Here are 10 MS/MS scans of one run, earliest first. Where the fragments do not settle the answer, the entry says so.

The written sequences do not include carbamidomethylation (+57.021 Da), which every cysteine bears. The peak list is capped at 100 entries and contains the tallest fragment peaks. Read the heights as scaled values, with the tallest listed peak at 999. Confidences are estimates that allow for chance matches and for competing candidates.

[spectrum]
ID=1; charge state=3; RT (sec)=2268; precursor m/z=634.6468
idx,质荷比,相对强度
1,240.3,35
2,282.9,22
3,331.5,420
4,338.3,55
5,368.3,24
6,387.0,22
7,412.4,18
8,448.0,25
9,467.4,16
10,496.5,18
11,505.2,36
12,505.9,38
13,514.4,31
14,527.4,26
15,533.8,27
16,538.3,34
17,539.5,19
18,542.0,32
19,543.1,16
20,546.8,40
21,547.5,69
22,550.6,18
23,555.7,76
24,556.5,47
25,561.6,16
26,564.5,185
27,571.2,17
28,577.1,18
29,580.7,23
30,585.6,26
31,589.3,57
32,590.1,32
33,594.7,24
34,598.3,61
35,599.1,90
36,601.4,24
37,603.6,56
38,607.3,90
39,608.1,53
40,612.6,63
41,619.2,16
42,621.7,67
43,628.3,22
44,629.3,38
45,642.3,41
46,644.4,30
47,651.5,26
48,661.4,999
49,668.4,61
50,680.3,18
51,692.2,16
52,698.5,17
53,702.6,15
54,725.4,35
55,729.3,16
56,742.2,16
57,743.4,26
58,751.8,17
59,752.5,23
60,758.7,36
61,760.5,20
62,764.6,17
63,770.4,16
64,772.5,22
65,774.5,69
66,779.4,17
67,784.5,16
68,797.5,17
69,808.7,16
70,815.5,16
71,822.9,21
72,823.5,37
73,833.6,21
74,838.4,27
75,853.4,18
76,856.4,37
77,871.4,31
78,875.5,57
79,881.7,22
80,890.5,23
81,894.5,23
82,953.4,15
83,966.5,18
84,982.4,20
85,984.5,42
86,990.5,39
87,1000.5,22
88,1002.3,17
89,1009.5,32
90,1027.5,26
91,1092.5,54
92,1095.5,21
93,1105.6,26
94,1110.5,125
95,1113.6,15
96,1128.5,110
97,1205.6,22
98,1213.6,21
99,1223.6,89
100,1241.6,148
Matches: {"EKKPGEQDDTIPPEYR": "confident"}
Labelled peaks: 338.3: y2, 564.5: y4, 661.4: y5, 331.5: y5(2+), 774.5: y6, 875.5: y7, 990.5: y8, 1105.6: y9, 1027.5: b9, 514.4: b9(2+), 1128.5: b10, 1241.6: b11, 644.4: y5-NH3, 368.3: b3-H2O, 894.5: b8-H2O, 1009.5: b9-H2O, 1110.5: b10-H2O, 1223.6: b11-H2O

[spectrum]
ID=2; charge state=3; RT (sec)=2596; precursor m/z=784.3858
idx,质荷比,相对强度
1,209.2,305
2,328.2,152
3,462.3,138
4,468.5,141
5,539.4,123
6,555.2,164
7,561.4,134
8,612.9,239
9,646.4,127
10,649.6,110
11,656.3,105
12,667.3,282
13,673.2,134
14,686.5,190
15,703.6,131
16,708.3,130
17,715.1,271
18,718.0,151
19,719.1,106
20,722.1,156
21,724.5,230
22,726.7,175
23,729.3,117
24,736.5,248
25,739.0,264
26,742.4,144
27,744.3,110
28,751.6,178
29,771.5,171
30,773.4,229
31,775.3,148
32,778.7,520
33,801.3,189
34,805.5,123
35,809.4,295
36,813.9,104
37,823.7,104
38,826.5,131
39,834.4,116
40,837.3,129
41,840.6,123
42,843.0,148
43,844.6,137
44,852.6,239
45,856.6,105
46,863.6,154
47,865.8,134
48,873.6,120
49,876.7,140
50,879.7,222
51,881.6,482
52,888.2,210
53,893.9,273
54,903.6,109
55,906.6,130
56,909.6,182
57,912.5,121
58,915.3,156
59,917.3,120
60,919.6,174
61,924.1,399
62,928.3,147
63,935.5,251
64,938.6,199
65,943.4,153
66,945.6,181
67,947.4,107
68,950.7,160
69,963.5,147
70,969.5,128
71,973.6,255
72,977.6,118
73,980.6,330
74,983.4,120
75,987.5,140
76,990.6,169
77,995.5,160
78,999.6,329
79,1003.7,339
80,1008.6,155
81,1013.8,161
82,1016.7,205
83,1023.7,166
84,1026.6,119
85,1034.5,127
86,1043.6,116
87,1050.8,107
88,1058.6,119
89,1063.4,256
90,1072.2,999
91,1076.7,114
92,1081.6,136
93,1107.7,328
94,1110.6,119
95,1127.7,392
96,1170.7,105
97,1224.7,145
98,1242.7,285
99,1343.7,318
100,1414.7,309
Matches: {"HAHGDQYKATDFVVDKSGTFK": "confident"}
Labelled peaks: 539.4: y5, 667.3: y6, 881.6: y8, 980.6: y9, 1127.7: y10, 1242.7: y11, 1343.7: y12, 1414.7: y13, 1003.7: y18(2+), 1072.2: y19(2+), 1107.7: y20(2+), 209.2: b2, 809.4: b7, 686.5: b12(2+), 843.0: b15(2+), 950.7: b17(2+), 963.5: y9-NH3, 328.2: b3-H2O, 612.9: b11(2+) or y11-H2O(2+), 1224.7: b11 or y11-H2O, 778.7: parent-H2O(3+)

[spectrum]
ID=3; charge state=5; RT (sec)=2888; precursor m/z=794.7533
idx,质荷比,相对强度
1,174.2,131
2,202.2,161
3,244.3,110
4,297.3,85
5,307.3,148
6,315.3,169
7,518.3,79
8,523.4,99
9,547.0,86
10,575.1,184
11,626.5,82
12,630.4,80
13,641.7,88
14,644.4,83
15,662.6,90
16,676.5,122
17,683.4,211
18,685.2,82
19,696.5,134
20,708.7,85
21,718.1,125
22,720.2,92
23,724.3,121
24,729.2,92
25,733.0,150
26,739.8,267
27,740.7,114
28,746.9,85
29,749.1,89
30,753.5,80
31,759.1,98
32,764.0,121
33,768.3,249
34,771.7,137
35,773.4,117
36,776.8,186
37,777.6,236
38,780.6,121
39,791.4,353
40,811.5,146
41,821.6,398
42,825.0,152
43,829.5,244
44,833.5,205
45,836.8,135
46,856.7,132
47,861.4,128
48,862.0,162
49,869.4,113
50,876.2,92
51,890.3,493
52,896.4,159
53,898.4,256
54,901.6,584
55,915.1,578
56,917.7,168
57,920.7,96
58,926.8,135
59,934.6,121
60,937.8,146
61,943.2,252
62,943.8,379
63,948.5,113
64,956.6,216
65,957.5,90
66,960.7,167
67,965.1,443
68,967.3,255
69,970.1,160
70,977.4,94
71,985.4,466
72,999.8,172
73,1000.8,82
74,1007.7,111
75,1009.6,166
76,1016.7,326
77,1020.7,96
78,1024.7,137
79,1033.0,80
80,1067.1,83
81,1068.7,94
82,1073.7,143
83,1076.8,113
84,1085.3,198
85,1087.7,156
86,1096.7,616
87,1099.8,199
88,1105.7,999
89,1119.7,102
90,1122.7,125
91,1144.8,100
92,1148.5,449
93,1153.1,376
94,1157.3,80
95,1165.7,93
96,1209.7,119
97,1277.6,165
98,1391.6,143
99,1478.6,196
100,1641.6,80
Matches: {"NSLVDKPFAAKEDHLLCTECYSNEYSSKCSECK": "confident"}
Labelled peaks: 307.3: y2, 523.4: y4, 683.4: y5, 811.5: y6, 898.4: y7, 985.4: y8, 1148.5: y9, 1277.6: y10, 1391.6: y11, 696.5: y11(2+), 1478.6: y12, 1641.6: y13, 821.6: y13(2+), 1016.7: y16(2+), 1096.7: y17(2+), 1153.1: y18(2+), 1209.7: y19(2+), 202.2: b2, 315.3: b3, 708.7: b13(2+), 833.5: b15(2+), 890.3: b16(2+), 970.1: b17(2+), 1020.7: b18(2+), 1085.3: b19(2+), 630.4: y10-H2O(2+), 297.3: b3-H2O, 174.2: a2, 901.6: b8 or y14(2+), 791.4: parent-H2O(5+)

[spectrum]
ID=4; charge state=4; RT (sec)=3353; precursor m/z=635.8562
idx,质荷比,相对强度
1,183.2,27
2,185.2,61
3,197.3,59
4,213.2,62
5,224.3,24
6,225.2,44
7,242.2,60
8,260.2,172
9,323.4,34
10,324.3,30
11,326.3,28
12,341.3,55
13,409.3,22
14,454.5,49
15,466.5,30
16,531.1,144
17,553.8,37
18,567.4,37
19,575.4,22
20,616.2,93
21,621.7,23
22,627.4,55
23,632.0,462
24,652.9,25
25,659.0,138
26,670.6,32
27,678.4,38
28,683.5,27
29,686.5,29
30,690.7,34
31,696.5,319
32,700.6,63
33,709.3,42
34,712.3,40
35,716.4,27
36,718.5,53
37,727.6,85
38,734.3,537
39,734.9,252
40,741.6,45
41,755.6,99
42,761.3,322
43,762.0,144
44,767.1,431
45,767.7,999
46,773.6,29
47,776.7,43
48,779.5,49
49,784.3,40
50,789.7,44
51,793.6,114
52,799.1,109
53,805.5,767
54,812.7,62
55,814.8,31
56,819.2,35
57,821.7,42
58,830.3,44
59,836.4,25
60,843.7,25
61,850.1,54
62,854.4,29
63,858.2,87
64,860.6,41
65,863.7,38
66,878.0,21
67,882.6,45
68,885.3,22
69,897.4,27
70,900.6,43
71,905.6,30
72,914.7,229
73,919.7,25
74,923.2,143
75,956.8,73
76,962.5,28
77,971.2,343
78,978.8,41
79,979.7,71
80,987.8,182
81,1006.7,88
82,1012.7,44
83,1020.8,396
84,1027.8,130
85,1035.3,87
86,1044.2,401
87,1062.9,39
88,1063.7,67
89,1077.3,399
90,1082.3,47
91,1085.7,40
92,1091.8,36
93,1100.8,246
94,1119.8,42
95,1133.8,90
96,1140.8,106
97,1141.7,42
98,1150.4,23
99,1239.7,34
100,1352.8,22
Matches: none found

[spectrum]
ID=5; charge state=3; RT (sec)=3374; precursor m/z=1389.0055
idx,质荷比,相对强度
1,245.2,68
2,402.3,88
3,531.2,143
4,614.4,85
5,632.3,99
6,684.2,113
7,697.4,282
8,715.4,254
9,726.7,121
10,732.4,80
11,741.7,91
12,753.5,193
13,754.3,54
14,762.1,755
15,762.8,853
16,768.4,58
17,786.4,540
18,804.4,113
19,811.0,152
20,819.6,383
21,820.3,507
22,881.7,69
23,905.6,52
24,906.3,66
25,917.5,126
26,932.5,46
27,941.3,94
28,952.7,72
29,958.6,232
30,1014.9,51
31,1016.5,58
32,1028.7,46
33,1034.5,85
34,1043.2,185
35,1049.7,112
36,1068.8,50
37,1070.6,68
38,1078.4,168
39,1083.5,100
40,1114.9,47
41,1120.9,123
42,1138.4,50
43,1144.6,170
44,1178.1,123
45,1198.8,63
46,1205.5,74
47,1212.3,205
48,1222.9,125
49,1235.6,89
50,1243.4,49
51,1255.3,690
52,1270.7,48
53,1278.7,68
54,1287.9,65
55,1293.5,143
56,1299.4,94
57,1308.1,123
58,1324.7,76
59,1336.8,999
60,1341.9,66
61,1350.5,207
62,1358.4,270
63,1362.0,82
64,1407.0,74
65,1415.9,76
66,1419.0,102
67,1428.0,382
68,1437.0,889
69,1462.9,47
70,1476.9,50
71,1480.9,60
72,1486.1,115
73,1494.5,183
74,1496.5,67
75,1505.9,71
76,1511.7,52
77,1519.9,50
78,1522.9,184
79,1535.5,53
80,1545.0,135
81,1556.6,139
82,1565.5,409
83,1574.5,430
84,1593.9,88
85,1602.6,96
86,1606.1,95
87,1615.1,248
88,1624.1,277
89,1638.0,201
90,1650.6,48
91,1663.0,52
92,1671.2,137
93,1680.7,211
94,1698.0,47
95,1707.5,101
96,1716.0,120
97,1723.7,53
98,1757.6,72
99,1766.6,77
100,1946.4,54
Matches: {"M[+15.9949]AEDEVAALVVDNGSGM[+15.9949]CKAGFAGDDAPRAVFPSIVGRPR": "probable"}
Labelled peaks: 697.4: y6, 881.7: y8, 1028.7: y9, 1198.8: y11, 726.7: y13(2+), 1522.9: y14, 1638.0: y15, 819.6: y15(2+), 905.6: y17(2+), 1043.2: y20(2+), 1078.4: y21(2+), 1222.9: y23(2+), 1324.7: y25(2+), 1144.6: b11, 1574.5: b16, 1519.9: b30(2+), 1336.8: y12-H2O, 1505.9: y14-NH3, 1556.6: b16-H2O, 941.3: y18(2+) or b18(2+)

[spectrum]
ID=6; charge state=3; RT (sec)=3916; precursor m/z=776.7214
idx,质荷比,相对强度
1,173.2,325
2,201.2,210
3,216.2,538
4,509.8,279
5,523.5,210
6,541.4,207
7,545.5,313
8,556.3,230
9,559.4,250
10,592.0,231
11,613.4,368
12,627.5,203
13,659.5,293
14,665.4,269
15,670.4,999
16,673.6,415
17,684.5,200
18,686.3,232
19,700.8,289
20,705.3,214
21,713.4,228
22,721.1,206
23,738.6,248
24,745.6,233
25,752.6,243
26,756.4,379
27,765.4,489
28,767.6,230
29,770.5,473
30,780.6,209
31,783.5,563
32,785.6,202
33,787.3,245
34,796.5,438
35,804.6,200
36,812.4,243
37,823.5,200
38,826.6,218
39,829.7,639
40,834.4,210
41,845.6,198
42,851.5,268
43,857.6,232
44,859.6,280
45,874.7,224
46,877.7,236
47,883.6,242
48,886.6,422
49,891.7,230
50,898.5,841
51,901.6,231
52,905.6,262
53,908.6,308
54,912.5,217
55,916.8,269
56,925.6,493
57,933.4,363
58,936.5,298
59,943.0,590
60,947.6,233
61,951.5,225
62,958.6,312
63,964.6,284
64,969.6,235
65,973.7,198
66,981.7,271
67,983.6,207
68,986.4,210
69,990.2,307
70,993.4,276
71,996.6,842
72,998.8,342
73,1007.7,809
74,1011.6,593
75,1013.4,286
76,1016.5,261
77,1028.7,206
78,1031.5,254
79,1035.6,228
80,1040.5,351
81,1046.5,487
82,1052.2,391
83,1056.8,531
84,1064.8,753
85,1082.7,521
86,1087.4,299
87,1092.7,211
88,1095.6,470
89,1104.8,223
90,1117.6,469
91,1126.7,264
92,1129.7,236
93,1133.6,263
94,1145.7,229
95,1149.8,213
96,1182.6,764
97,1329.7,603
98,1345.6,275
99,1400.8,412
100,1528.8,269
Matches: {"SIPDGSEKGDFIALDLGGSFFR": "confident"}
Labelled peaks: 556.3: y4, 613.4: y5, 670.4: y6, 783.5: y7, 898.5: y8, 1011.6: y9, 1082.7: y10, 886.6: y16(2+), 958.6: y18(2+), 1064.8: y20(2+), 201.2: b2, 686.3: b7, 986.4: b10, 1133.6: b11, 659.5: b13(2+), 173.2: a2

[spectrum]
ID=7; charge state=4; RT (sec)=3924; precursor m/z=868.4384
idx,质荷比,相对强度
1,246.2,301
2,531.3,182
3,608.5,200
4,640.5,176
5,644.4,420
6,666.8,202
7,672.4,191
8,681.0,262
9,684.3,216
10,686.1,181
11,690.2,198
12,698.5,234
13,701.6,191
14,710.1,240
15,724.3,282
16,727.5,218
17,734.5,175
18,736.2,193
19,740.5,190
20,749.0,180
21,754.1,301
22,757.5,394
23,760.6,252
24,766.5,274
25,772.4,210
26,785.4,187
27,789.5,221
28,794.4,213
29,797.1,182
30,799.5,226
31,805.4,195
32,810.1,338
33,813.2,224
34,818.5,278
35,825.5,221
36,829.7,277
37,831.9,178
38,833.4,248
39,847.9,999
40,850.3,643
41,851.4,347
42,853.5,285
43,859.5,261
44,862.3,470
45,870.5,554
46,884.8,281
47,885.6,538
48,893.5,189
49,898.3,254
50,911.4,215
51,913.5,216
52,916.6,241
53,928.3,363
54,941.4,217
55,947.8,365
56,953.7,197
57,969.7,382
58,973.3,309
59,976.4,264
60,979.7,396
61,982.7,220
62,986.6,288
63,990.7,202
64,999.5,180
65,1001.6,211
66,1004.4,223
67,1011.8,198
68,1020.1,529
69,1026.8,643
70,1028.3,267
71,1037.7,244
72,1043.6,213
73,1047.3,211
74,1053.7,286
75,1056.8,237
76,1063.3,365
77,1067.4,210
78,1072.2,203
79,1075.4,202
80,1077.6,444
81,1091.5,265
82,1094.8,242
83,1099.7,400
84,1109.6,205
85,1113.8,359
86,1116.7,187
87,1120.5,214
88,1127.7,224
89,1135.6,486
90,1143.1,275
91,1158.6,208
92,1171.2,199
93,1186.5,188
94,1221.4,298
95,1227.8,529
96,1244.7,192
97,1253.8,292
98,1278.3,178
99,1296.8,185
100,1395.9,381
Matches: {"DVTFLKNCVGPEVEAACANPANGSVILLENLR": "probable"}
Labelled peaks: 531.3: y4, 644.4: y5, 757.5: y6, 870.5: y7, 969.7: y8, 1113.8: y10, 1227.8: y11, 1395.9: y13, 1120.5: y21(2+), 818.5: b7, 1077.6: b9, 681.0: b12(2+), 740.5: y6-NH3

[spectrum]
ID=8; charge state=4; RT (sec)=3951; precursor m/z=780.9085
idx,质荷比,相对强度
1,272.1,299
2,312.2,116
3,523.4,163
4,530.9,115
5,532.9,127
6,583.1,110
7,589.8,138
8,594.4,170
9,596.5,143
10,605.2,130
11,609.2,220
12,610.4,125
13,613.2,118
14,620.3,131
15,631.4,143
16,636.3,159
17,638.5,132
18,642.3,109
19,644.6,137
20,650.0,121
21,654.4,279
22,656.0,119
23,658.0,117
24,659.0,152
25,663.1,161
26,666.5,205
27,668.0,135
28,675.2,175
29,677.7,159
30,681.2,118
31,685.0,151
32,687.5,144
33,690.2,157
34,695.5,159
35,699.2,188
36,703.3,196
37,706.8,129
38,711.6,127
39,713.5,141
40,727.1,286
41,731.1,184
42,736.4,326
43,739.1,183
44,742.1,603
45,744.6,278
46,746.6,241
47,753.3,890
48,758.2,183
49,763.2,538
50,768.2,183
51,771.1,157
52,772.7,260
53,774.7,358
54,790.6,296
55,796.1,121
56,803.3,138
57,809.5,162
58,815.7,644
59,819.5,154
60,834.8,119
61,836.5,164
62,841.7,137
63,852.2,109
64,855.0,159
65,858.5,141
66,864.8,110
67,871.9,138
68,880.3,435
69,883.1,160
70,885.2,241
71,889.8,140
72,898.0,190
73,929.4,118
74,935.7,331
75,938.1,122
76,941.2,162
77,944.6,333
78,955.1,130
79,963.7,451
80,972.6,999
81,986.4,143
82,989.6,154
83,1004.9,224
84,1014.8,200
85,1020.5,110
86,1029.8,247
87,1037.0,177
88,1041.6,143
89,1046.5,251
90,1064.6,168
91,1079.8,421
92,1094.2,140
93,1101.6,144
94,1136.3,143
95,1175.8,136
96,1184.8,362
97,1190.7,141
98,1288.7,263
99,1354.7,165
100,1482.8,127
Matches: {"THTQDAVPLTLGQEFGAYVQQVKYGITR": "confident"}
Labelled peaks: 836.5: y7, 1354.7: y11, 1482.8: y13, 742.1: y13(2+), 815.7: y14(2+), 880.3: y15(2+), 972.6: y17(2+), 1079.8: y19(2+), 1136.3: y20(2+), 1184.8: y21(2+), 654.4: b6, 753.3: b7, 963.7: b9, 1064.6: b10, 532.9: b10(2+), 746.6: b14(2+), 636.3: b6-H2O, 736.4: b7-NH3, 312.2: a3

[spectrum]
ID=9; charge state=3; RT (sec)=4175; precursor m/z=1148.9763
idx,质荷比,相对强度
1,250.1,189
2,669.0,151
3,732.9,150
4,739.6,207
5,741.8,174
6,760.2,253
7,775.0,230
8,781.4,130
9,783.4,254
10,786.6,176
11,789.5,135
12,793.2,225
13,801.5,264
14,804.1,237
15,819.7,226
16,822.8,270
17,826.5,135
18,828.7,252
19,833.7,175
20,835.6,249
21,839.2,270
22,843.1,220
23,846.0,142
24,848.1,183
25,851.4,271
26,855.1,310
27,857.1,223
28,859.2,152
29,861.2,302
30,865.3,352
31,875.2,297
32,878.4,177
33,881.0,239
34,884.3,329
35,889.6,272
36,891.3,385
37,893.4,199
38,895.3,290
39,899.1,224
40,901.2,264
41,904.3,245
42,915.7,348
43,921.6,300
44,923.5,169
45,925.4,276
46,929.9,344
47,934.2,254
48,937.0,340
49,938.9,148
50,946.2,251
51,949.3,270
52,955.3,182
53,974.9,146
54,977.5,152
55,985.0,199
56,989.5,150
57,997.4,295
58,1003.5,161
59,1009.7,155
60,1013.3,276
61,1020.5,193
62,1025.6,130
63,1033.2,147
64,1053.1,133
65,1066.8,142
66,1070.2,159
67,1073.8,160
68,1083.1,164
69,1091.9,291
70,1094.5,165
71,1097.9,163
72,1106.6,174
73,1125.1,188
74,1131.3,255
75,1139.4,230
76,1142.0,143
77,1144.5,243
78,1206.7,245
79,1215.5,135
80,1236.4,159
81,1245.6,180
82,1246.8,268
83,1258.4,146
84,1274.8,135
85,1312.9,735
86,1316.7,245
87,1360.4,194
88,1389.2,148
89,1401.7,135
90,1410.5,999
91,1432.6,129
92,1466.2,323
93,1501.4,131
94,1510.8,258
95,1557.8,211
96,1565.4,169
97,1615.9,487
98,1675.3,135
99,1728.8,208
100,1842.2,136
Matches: {"LALQAQPVPDELVTKLLGNQATFSPIVTVEPR": "probable"}
Labelled peaks: 997.4: y9, 1144.5: y10, 1245.6: y11, 1316.7: y12, 1615.9: y15, 1728.8: y16, 865.3: y16(2+), 921.6: y17(2+), 1206.7: y22(2+), 1312.9: y24(2+), 1410.5: y26(2+), 1510.8: y28(2+), 859.2: b16(2+), 915.7: b17(2+), 1091.9: b21-H2O(2+)

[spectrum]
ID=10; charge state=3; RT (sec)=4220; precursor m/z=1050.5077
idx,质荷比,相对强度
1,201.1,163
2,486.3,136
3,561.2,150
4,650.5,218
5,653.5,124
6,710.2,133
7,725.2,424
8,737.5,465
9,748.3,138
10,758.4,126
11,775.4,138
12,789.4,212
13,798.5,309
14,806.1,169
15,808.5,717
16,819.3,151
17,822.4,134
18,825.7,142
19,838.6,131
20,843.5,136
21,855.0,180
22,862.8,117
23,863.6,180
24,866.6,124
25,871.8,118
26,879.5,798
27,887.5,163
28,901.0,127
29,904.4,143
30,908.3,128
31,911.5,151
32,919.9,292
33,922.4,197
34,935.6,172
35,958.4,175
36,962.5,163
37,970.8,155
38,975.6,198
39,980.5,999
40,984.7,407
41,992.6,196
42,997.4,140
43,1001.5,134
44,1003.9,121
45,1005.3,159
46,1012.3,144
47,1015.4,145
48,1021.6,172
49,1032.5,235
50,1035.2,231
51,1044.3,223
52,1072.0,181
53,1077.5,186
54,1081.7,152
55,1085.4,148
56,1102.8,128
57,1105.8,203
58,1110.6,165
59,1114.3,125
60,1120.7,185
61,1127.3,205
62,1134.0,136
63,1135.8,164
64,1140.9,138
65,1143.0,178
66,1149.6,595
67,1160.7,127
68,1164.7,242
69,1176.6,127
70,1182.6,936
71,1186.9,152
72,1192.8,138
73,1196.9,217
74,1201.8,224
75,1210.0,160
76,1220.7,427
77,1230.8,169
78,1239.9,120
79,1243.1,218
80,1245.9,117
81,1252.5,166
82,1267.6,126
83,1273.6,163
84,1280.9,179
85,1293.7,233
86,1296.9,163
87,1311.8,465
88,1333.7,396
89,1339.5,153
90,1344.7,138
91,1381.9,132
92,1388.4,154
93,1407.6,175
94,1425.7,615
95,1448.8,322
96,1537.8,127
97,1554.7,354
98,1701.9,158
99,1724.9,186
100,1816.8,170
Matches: {"DIKEKLCYVALDFENEMATAASSSSLEK": "probable", "DIKEKLCYVALDFDQEMATAASSSSLEK": "unlikely"}
Labelled peaks, taking the likeliest candidate: 650.5: y6, 737.5: y7, 808.5: y8, 879.5: y9, 980.5: y10, 1182.6: y12, 1311.8: y13, 1425.7: y14, 1554.7: y15, 1701.9: y16, 1816.8: y17, 486.3: b4, 887.5: b7, 1149.6: b9, 1220.7: b10, 1333.7: b11, 1448.8: b12, 725.2: b12(2+), 798.5: b13(2+), 1724.9: b14, 919.9: b15(2+), 984.7: b16(2+), 962.5: y10-H2O, 1032.5: b8-H2O, 975.6: b16-H2O(2+), 201.1: a2

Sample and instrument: Derived from Pogona vitticeps. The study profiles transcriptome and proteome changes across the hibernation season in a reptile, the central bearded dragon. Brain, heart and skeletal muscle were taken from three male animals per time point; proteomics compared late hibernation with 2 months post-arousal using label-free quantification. Enzyme: trypsin. The spectra were recorded on Orbitrap Fusion Lumos. The fragment scans are low resolution (about ±0.5 m/z).